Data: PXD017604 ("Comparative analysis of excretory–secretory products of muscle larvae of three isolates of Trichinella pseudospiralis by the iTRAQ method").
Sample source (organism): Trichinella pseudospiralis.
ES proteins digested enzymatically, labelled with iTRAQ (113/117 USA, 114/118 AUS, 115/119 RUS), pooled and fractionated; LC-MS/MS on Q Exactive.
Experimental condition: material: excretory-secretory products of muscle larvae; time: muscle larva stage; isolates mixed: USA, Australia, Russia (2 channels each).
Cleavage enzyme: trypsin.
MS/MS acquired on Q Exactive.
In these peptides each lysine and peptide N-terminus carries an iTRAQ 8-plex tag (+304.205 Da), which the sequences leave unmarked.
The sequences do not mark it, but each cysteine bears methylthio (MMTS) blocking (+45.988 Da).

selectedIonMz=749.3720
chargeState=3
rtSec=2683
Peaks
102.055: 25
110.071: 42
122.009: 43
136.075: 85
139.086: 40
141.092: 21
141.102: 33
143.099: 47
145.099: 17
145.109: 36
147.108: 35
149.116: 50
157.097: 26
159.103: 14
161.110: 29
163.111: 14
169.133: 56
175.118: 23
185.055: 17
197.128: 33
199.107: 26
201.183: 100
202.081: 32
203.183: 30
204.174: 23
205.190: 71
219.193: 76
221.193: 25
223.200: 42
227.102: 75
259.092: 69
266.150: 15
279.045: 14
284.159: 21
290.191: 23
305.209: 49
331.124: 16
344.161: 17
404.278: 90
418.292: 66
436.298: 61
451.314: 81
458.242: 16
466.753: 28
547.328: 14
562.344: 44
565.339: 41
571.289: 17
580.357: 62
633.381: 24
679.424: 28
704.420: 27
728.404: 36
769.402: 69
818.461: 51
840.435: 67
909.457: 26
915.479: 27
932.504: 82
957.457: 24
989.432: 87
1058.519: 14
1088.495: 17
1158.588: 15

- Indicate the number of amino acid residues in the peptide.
  15 residues long.

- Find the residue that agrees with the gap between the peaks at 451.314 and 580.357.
  Taking the difference yields 129.043, in agreement with glutamate (E), residue mass 129.043.

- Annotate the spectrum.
  y1+ at 451.314, y2+ at 580.357, b1+ at 418.292, b3+ at 562.344, b4+ at 633.381, b5+ at 704.420, b6+ at 818.461, b7+ at 932.504, b7-NH3+ at 915.479, Imm-E at 102.055, intact tag at 305.209

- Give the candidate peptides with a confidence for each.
  IGSAANNPDMCEIEK, confident

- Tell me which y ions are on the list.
  y1 and y2.

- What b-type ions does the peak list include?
  b1, b3, b4, b5, b6 and b7.

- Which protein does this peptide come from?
  DUF19 domain-containing protein (T4A_9966, A0A0V1E880), residues 161 to 175; the same sequence is also encoded elsewhere (other genes: 2).

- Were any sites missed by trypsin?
  No, none.